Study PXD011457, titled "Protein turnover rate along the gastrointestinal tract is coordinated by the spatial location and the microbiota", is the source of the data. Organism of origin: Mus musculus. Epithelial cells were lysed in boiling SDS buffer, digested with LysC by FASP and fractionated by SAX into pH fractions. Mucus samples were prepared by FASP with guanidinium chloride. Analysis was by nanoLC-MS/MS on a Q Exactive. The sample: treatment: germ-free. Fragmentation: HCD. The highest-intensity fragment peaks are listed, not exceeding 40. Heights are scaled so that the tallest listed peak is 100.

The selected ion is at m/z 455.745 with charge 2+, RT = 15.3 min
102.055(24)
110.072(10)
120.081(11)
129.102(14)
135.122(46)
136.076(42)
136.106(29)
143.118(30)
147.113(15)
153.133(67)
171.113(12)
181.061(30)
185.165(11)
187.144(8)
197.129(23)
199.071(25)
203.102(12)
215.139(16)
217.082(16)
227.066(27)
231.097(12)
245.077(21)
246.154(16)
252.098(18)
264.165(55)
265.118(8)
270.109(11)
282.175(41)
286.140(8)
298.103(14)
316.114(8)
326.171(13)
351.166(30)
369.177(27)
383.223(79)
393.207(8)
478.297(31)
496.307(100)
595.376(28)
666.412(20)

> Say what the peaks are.
153.133 = y1 +K(+6.02), 282.175 = y2 +E, 383.223 = y3 +T, 496.307 = y4 +L, 595.376 = y5 +V, 666.412 = y6 +A, 245.077 = b2 +ED, 316.114 = b3 +A, 135.122 = y1-18, 136.106 = y1-17, 264.165 = y2-18, 478.297 = y4-18, 227.066 = b2-18, 298.103 = b3-18, 102.055 = a1, 217.082 = a2, 143.118 = internal AV-28, 171.113 = internal AV, 187.144 = internal LT-28, 197.129 = internal LT-18, 203.102 = internal TE-28, 215.139 = internal LT, 231.097 = internal TE, 286.140 = internal DAV

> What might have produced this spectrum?
EDAVLTEK(+6.02) (0.99)

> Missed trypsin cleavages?
None.

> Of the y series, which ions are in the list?
y1, y2, y3, y4, y5 and y6.